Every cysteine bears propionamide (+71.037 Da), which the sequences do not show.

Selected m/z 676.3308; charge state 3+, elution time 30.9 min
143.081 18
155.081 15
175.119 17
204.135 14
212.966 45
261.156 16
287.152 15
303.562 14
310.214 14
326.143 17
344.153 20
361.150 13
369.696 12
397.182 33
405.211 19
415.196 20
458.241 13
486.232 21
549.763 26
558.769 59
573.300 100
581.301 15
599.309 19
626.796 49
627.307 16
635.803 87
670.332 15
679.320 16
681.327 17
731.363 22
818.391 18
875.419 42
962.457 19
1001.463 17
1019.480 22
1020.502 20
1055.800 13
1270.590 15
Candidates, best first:
- AASGGAALASPGPGSGSGTPAGSGGK | confident
Mods: none
Molecular formula: C82H135N27O33
Theoretical neutral mass: 2025.9716 Da
Precursor error: -0.5 ppm
Share of listed intensity explained: 81%
Protein's organism: Bos taurus
Order not fixed by the main ion series: S3-G5, P11-G12, G18-T19, P20-A21, G22-S23, G25-K26
Explained peaks: 573.30 y7 | 635.80 y16++ | 558.77 y14++ | 626.80 y16-H2O++ | 875.42 y11 | 397.18 b6-H2O | 549.76 y14-H2O++ | 731.36 y9 | 1019.48 y13 | 486.23 b7 | 344.15 b5 | 415.20 b6 | 405.21 y5 | 599.31 b8 | 962.46 y12 | 143.08 b2 | 818.39 y10 | 326.14 b5-H2O | 1001.46 y13-H2O | 261.16 y3 | 679.32 y17++ | 581.30 b8-H2O | 287.15 y7++ | 155.08 internal PG | 670.33 prec-H2O+++ | 1270.59 y16 | 204.14 y2 | 458.24 y6-H2O

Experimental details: Organism(s): Bos taurus. The enzyme used for digestion was trypsin. The instrument was Q Exactive HF.